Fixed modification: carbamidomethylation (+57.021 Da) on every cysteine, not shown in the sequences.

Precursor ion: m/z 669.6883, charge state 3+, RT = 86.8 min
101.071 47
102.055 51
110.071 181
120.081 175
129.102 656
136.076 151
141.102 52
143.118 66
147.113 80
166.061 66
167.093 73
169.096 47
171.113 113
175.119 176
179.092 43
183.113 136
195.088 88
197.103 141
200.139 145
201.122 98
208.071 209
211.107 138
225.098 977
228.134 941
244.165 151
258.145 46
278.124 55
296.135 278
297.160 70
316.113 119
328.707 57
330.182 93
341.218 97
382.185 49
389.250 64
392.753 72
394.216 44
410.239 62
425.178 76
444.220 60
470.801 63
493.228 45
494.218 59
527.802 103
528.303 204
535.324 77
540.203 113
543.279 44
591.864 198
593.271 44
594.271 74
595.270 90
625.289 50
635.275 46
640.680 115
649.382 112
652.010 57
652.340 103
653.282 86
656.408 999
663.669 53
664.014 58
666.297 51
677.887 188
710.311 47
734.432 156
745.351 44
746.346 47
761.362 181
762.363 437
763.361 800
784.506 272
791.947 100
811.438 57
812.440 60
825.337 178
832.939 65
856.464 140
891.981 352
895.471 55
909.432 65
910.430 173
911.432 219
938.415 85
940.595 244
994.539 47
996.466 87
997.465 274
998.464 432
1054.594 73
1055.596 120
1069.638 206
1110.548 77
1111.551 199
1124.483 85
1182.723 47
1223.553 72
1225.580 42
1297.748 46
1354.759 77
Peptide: SHAEDLGN(deam)LEGVKPAVLTR (confidence 99%)
Calculated monoisotopic mass: 2006.0433 Da
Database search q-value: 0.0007
Species: Mus musculus
Order taken from the database: P14-V16, L17-T18
Peak identities:
* 102.055 = Imm-E
* 110.071 = Imm-H
* 141.102 = int PA-CO
* 143.118 = int LG-CO
* 169.096 = int PA
* 171.113 = int LG
* 175.119 = y1+
* 197.103 = a2+
* 225.098 = b2+
* 278.124 = b3-H2O+
* 296.135 = b3+
* 316.113 = int AED
* 328.707 = y6++
* 389.250 = y3+
* 392.753 = y7++
* 425.178 = b4+
* 470.801 = y9++
* 535.324 = y10++
* 540.203 = b5+
* 591.864 = y11++
* 635.275 = b6-H2O+
* 640.680 = y18+++
* 649.382 = y12++
* 653.282 = b6+
* 656.408 = y6+
* 664.014 = prec-NH3+++
* 677.887 = y13++
* 710.311 = b7+
* 734.432 = y14++
* 784.506 = y7+
* 791.947 = y15++
* 825.337 = b8+
* 856.464 = y16++
* 891.981 = y17++
* 910.430 = a9+
* 938.415 = b9+
* 940.595 = y9+
* 1069.638 = y10+
* 1124.483 = b11+
* 1182.723 = y11+
* 1223.553 = b12+
* 1297.748 = y12+
* 1354.759 = y13+

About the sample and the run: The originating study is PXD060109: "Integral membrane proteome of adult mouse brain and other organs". Sample: Mus musculus. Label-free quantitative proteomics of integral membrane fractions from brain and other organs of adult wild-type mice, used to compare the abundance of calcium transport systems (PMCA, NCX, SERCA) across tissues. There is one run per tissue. Conditions of this sample: genotype: wild type; material: spleen; extract: integral membrane fraction (carbonate-extracted); time: adult. Protease for the digest: trypsin.